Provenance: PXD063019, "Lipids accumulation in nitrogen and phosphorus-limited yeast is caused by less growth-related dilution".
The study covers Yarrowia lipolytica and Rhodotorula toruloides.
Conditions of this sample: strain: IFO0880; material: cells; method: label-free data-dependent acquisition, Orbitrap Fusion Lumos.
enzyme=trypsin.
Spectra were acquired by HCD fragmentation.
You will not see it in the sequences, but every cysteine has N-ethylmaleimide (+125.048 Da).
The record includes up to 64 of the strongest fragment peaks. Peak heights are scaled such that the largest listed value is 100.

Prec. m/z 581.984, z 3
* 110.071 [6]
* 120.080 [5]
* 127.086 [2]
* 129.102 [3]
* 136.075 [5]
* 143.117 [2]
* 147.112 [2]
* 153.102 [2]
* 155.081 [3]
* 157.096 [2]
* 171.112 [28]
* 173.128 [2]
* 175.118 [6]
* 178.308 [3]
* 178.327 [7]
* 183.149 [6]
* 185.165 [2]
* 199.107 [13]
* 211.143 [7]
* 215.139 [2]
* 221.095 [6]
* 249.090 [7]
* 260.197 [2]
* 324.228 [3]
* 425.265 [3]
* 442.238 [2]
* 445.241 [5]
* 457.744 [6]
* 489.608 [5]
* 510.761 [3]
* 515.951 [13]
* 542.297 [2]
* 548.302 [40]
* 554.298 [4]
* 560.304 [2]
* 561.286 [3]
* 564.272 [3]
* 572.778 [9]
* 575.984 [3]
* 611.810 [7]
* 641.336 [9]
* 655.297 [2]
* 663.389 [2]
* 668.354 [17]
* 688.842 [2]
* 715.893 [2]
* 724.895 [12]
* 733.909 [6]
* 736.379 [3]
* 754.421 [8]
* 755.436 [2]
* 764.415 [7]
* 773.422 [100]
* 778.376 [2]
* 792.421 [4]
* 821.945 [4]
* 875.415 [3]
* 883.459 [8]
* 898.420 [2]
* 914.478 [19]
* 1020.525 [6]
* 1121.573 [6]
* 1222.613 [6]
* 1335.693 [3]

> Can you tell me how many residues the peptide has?
Its length is 15 residues.

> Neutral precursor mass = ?
The neutral mass is 1742.930 Da, from (m/z − 1.00728) × 3.

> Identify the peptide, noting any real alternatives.
TPPILTTHELSEIHR [high, 99%]

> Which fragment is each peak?
Imm-H 110.071 | a2 171.112 | y1 175.118 | internal PI-CO 183.149 | b2 199.107 | internal PI 211.143 | internal LT 215.139 | internal PIL 324.228 | y3 425.265 | y7 2+ 442.238 | y8 2+ 510.761 | y13 3+ 515.951 | y14 3+ 548.302 | y4 554.298 | y9 2+ 561.286 | parent-H2O 3+ 575.984 | y10 2+ 611.810 | y5 641.336 | y11 2+ 668.354 | y12-H2O 2+ 715.893 | y12 2+ 724.895 | y6 754.421 | y13-H2O 2+ 764.415 | y13 2+ 773.422 | y14 2+ 821.945 | y7 883.459 | y8 1020.525 | y9 1121.573 | y10 1222.613 | y11 1335.693